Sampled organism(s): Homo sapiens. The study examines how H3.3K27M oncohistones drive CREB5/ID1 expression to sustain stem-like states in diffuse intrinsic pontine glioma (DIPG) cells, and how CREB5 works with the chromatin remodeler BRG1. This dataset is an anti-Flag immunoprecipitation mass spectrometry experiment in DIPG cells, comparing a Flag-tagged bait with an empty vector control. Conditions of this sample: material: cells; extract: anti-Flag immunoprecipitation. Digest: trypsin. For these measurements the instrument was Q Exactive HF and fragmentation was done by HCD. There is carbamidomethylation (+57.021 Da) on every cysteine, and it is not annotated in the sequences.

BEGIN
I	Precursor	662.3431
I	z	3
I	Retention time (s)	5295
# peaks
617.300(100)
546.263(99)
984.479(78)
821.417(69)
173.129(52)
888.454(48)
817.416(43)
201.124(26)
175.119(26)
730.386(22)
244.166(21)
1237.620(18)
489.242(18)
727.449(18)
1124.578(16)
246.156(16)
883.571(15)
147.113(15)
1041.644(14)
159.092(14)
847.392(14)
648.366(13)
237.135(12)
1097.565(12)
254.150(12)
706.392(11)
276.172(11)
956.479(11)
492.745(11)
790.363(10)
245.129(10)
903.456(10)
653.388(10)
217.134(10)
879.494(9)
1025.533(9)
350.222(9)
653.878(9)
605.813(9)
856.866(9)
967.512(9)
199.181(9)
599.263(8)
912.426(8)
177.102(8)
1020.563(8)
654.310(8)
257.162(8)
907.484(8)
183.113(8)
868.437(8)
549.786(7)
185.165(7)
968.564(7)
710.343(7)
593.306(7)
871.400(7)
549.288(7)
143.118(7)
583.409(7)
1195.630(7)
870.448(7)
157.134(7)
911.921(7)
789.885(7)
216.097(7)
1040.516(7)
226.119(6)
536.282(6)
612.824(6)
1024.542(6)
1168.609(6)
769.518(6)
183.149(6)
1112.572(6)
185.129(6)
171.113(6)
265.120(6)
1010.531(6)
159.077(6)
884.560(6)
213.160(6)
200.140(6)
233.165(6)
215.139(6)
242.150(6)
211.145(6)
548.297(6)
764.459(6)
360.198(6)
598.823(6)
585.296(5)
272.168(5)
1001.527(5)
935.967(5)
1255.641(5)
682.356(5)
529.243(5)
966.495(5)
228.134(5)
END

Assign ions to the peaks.
int GL-CO = 143.12 | int IA-CO = 157.13 | int AS = 159.08 | int GL = 171.11 | int SL-CO = 173.13 | y1 = 175.12 | int SL-H2O = 183.11 | int IA = 185.13 | int SL = 201.12 | b2 = 237.14 | int LAG = 242.15 | y5^2 = 245.13 | y2 = 246.16 | y6-NH3^2 = 265.12 | b3 = 350.22 | y5 = 489.24 | b9^2 = 492.75 | y6-NH3 = 529.24 | b5 = 536.28 | y6 = 546.26 | b10^2 = 549.29 | b10^2 13C = 549.79 | b6 = 593.31 | y7 = 617.30 | b7 = 706.39 | y8 = 730.39 | y9 = 817.42 | b8 = 821.42 | y10 = 888.45 | a9 = 956.48 | b9 = 984.48 | y11 = 1001.53 | b10 = 1097.57 | b11 = 1168.61 | b12-H2O = 1237.62 | b12 = 1255.64

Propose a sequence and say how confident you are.
VHIADGLDYIASLAGGGEAR (confidence 99%)

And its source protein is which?
eEF1A lysine and N-terminal methyltransferase (METTL13, Q8N6R0), residues 547 to 566.

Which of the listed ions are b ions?
b2, b3, b5, b6, b7, b8, b9, b10, b11 and b12.

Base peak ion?
Ion y7 is the peak at m/z 617.300: the last 7 residues (AGGGEAR), charge 1+.

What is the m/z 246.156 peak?
The peak at m/z 246.156 is y2: the last 2 residues (AR), charge 1+.